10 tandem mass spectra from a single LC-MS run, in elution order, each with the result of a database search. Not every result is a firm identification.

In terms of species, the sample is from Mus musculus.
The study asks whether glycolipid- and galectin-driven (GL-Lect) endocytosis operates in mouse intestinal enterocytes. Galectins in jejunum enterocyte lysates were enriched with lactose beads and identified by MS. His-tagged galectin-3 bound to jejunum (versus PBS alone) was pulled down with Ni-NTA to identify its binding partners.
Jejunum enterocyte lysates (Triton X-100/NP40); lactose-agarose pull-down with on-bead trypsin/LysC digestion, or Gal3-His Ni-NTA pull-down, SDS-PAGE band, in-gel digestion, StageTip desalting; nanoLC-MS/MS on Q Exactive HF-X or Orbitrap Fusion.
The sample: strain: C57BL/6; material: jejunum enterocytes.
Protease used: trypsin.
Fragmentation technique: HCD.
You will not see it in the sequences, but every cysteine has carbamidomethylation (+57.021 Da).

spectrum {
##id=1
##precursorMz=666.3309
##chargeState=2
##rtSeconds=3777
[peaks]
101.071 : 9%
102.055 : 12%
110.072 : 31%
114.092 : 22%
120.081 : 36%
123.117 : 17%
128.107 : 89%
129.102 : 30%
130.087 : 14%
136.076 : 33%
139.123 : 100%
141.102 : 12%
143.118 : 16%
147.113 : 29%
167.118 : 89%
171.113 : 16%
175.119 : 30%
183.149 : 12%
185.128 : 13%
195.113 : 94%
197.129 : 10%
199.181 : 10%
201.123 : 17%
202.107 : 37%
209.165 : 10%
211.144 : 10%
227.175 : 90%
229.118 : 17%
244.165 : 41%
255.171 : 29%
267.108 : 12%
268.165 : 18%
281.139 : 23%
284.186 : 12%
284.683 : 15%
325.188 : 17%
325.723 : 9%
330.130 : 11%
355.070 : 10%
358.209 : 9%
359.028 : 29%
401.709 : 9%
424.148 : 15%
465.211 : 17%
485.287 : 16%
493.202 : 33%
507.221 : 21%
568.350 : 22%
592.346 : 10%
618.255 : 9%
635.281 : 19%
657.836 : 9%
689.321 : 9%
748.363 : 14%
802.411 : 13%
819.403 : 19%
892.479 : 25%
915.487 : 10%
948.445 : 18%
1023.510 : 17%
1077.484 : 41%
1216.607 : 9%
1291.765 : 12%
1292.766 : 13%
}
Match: (ac)-LVEEAIQCAEK, favoured, 70%
Fragment assignments: 101.071 (immonium Q), 102.055 (immonium E), 128.107 (a1), 129.102 (y1-H2O), 130.087 (y1-NH3), 147.113 (y1), 227.175 (a2), 255.171 (b2), 330.130 (EEA internal), 507.221 (y4), 618.255 (y5-NH3), 635.281 (y5), 748.363 (y6), 819.403 (y7), 948.445 (y8), 1077.484 (y9)

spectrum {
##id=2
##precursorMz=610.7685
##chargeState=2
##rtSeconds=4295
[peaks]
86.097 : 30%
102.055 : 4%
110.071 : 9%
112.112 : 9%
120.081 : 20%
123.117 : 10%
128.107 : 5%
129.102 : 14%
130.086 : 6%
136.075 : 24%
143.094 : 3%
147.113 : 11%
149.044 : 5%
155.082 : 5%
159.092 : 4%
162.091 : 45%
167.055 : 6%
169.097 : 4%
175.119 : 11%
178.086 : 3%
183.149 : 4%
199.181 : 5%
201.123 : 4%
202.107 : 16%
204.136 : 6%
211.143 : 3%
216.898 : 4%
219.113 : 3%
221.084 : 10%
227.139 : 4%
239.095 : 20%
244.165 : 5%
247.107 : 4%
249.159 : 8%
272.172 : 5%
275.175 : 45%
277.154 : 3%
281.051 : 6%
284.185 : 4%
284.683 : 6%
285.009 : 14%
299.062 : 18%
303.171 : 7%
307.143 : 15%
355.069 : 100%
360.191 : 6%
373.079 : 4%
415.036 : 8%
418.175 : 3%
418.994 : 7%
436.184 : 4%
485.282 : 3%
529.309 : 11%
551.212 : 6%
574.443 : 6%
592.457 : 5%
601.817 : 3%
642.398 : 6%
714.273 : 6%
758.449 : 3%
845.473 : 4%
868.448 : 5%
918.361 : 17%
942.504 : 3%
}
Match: (+26)-IYGFYDECK, probable, 85%
Precursor error: +0.4 ppm
Fragment assignments: 86.097 (immonium L/I), 102.055 (immonium E), 112.112 (a1), 120.081 (immonium F), 129.102 (y1-H2O), 130.086 (y1-NH3), 136.075 (immonium Y), 147.113 (y1), 275.175 (a2), 303.171 (b2), 307.143 (y2), 360.191 (b3), 418.175 (y3-H2O), 436.184 (y3), 551.212 (y4), 714.273 (y5), 918.361 (y7)

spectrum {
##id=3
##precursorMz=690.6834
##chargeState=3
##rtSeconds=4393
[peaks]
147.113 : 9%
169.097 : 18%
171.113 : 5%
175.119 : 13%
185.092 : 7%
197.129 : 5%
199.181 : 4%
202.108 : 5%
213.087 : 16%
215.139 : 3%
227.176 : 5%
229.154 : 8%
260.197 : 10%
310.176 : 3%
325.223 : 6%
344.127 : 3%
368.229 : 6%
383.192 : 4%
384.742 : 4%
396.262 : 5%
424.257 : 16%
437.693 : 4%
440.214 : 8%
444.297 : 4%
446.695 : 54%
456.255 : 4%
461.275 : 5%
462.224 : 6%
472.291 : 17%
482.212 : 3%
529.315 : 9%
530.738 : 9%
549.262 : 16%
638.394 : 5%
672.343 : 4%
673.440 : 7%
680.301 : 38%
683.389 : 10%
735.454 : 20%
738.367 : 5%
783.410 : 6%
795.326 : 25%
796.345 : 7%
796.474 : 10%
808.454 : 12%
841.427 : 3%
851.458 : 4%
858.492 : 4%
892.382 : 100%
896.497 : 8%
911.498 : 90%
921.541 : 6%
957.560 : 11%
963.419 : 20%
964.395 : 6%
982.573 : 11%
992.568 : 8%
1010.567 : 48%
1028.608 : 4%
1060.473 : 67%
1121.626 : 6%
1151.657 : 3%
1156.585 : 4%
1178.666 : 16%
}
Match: (+26)-KGFIGPGIDVPAPDMSTGER, outside chance, 35%
Fragment assignments: 169.097 (PA internal), 171.113 (IG internal), 175.119 (y1), 185.092 (PD-CO internal), 197.129 (VP internal), 213.087 (PD internal), 344.127 (PDM internal), 383.192 (PGID internal), 437.693 (y8-H2O^2+), 444.297 (a4), 446.695 (y8^2+), 456.255 (b9^2+), 462.224 (y4), 472.291 (b4), 482.212 (y9^2+), 529.315 (b5), 530.738 (y10^2+), 549.262 (y5), 680.301 (y6), 683.389 (b7), 795.326 (y7), 796.474 (b8), 892.382 (y8), 911.498 (b9), 963.419 (y9), 982.573 (a10), 992.568 (b10-H2O), 1010.567 (b10), 1060.473 (y10), 1178.666 (b12)

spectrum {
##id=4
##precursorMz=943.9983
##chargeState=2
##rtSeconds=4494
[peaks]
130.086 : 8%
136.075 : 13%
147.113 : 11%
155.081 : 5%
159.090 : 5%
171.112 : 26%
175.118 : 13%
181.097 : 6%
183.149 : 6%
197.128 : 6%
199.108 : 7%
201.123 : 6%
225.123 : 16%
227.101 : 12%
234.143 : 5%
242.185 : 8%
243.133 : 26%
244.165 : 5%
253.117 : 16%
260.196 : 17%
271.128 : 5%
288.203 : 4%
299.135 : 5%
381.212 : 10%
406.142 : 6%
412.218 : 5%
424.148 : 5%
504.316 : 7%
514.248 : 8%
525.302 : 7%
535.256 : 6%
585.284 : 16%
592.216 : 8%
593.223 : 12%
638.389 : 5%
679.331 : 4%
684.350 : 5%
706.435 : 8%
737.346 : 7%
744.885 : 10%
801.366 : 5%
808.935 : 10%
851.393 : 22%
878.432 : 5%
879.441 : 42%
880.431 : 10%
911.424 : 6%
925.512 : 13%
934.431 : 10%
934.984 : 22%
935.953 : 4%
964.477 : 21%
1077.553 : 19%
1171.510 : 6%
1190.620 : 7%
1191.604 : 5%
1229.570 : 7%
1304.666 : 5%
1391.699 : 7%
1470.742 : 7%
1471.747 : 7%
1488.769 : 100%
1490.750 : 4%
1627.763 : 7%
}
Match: (ac)-DLKPSNLLINTTCDLK, favoured, 65%; alternatively (ac)-DLKPSNLLLNTTCDLK, outside chance, 20%
Mass alone cannot separate the I and L versions.
Fragment assignments, assuming the first: 130.086 (y1-NH3), 147.113 (y1), 242.185 (y2-H2O), 243.133 (a2), 253.117 (b2-H2O), 260.196 (y2), 271.128 (b2), 299.135 (PSN internal), 381.212 (b3-H2O), 412.218 (PSNL internal), 525.302 (PSNLL internal), 535.256 (y4), 638.389 (PSNLLI internal), 679.331 (b6-H2O), 737.346 (y6), 744.885 (y13^2+), 808.935 (y14^2+), 851.393 (y7), 934.984 (prec-H2O^2+), 964.477 (y8), 1077.553 (y9), 1304.666 (y11), 1391.699 (y12), 1470.742 (y13-H2O), 1471.747 (y13-NH3), 1488.769 (y13)

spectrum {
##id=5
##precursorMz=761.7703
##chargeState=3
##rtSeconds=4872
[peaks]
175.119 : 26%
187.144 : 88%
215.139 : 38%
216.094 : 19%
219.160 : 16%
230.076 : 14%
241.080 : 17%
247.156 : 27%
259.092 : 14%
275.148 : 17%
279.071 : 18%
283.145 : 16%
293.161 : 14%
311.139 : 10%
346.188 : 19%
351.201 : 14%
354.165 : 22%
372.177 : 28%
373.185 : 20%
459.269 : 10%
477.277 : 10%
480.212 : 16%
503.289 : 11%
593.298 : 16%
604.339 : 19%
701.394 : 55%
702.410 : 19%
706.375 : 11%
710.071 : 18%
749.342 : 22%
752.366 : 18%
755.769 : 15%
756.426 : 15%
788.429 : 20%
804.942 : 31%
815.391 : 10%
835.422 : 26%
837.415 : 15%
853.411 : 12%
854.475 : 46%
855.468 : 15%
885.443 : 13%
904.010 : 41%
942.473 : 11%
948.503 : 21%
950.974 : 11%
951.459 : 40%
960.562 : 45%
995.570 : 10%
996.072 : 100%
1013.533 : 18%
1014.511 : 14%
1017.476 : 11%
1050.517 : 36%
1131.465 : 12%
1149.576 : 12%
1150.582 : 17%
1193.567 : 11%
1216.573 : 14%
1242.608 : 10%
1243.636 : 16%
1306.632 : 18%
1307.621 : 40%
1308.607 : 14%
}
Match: none found

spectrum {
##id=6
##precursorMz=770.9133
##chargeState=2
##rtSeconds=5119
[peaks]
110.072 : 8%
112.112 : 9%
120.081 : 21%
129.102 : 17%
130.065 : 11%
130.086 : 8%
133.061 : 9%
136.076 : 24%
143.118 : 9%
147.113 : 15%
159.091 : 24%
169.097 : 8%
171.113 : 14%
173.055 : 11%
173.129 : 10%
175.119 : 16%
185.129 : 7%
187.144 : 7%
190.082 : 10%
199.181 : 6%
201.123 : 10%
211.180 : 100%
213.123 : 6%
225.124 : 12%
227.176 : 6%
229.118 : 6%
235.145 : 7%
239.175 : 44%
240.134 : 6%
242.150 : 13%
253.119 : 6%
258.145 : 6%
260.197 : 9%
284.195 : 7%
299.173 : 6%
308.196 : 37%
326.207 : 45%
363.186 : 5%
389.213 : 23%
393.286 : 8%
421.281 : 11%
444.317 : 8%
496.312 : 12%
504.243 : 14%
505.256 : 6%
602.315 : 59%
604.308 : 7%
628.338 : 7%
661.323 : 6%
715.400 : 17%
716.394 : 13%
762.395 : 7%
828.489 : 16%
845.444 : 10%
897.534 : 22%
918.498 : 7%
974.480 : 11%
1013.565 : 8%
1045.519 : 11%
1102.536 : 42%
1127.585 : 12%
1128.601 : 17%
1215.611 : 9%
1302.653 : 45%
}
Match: (+26)-LVSIGAEEIVDGNAK, probable, 85%
Precursor error: -1.6 ppm
Fragment assignments: 112.112 (a1), 129.102 (y1-H2O), 130.086 (y1-NH3), 143.118 (IG-CO internal), 147.113 (y1), 171.113 (IG internal), 173.055 (DG internal), 201.123 (y2-NH3), 211.180 (a2), 239.175 (b2), 240.134 (SIG-H2O internal), 242.150 (IGA internal), 258.145 (SIG internal), 308.196 (b3-H2O), 326.207 (b3), 389.213 (y4), 421.281 (b4-H2O), 496.312 (b5), 504.243 (y5), 716.394 (y7), 762.395 (prec-NH3^2+), 845.444 (y8), 974.480 (y9), 1045.519 (y10), 1102.536 (y11), 1215.611 (y12), 1302.653 (y13)

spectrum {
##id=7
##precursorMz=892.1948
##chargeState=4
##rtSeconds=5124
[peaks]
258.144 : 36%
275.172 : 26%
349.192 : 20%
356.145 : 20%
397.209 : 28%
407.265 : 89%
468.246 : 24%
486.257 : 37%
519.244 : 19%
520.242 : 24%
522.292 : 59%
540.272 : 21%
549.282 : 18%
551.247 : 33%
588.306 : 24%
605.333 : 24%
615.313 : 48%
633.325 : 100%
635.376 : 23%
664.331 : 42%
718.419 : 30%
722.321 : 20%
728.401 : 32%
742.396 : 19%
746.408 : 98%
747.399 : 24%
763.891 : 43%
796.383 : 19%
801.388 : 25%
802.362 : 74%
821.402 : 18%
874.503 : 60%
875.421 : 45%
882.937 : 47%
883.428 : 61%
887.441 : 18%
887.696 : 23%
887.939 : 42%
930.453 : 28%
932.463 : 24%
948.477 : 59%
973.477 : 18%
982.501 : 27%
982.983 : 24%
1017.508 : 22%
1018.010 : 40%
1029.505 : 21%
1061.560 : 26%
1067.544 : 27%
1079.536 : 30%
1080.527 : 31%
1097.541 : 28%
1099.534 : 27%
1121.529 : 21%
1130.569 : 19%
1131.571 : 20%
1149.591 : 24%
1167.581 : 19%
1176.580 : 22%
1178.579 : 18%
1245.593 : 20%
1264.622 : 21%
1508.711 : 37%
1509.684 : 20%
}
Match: QSKPVTTPEEIAQVATISANGDKDIGNIISDAMK with an aluminium ion in place of three protons (+23.958 Da); the site is not settled, uncertain, 40%
Fragment assignments: 349.192 (y3), 356.145 (PEE internal), 540.272 (b10-H2O^2+), 549.282 (b10^2+), 551.247 (y5), 664.331 (y6), 742.396 (b7), 887.696 (prec-H2O^4+), 887.939 (prec-NH3^4+), 930.453 (b27^3+), 948.477 (y9), 1029.505 (y20^2+), 1061.560 (y10), 1079.536 (b10-H2O), 1080.527 (b10-NH3), 1097.541 (b10), 1176.580 (y11), 1178.579 (y23^2+), 1264.622 (b12-NH3)

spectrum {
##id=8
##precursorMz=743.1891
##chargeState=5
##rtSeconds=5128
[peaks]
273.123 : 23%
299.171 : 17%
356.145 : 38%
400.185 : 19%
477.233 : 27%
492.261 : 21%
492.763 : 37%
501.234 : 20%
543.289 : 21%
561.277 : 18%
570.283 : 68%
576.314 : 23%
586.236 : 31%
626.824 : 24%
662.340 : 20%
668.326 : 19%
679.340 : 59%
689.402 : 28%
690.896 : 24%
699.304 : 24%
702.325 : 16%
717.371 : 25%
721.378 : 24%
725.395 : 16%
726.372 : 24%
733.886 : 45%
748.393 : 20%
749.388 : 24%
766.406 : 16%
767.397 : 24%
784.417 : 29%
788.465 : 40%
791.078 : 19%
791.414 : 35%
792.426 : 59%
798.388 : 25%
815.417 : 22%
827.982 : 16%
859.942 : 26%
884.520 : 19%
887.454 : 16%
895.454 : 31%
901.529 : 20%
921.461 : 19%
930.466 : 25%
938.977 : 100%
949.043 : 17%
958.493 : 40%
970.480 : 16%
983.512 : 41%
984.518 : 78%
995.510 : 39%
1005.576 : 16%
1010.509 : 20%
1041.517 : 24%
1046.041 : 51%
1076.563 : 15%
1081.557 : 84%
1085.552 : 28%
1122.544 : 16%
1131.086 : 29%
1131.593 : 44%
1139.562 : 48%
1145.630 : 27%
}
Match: unidentified

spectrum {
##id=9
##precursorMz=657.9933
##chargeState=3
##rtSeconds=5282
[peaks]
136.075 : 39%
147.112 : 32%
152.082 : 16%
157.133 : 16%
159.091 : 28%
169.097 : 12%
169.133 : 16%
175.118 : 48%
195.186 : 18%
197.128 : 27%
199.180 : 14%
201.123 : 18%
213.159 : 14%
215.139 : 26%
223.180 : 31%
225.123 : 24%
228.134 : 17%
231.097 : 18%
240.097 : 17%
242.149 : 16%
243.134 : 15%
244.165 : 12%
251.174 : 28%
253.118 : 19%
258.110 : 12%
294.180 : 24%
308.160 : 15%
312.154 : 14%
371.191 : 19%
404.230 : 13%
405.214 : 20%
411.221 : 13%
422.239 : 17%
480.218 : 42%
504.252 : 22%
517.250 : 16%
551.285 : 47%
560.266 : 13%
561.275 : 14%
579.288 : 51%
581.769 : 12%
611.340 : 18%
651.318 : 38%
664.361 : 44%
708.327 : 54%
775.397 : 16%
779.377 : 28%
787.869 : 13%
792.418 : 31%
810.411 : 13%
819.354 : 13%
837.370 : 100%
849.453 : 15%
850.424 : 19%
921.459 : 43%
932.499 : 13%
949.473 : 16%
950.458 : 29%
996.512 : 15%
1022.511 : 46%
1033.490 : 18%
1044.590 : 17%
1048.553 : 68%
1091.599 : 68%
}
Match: (ac)-HTQAVEELTEQLEQFK, uncertain, 50%
Fragment assignments: 147.112 (y1), 152.082 (a1), 197.128 (LT-H2O internal), 215.139 (LT internal), 225.123 (EL-H2O internal), 231.097 (TE internal), 240.097 (EQ-H2O internal), 242.149 (QL internal), 243.134 (EL internal), 258.110 (EQ internal), 294.180 (y2), 371.191 (EQL internal), 404.230 (y3-H2O), 405.214 (y3-NH3), 422.239 (y3), 480.218 (b4), 517.250 (b9-H2O^2+), 551.285 (y4), 561.275 (b5-H2O), 579.288 (b5), 581.769 (b10-H2O^2+), 664.361 (y5), 708.327 (b6), 775.397 (y6-NH3), 792.418 (y6), 819.354 (b7-H2O), 837.370 (b7), 921.459 (y7), 950.458 (b8), 1022.511 (y8), 1033.490 (b9-H2O)

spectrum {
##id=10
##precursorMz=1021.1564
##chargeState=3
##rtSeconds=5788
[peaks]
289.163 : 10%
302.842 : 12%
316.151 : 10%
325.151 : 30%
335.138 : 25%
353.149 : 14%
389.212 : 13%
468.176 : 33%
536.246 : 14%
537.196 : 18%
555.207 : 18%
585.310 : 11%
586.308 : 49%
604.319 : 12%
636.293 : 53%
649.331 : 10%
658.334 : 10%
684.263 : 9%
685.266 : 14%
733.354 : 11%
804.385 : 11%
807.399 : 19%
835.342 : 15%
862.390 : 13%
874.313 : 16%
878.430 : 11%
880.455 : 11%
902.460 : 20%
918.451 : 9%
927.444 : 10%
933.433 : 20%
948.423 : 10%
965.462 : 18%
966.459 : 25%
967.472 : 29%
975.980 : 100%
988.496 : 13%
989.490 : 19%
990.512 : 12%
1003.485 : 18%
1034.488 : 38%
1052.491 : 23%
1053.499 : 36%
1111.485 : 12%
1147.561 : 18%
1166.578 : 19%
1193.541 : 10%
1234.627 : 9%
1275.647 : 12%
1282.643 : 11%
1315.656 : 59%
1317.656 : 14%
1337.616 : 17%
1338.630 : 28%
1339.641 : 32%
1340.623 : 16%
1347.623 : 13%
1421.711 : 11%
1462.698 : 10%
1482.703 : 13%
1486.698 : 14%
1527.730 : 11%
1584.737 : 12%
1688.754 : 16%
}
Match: SDLFQEDLYPPTAGPDPALTAEEW(ox)LGGR, favoured, 70%
Fragment assignments: 289.163 (y3), 316.151 (b3), 389.212 (LFQ internal), 604.319 (y5), 649.331 (y12-H2O^2+), 658.334 (y12^2+), 733.354 (y6), 835.342 (b7), 862.390 (y7), 918.451 (y18-H2O^2+), 927.444 (y18^2+), 933.433 (y8), 948.423 (b8), 967.472 (y19-NH3^2+), 975.980 (y19^2+), 1034.488 (y9), 1111.485 (b9), 1147.561 (y10), 1315.656 (y12), 1527.730 (y14), 1584.737 (y15)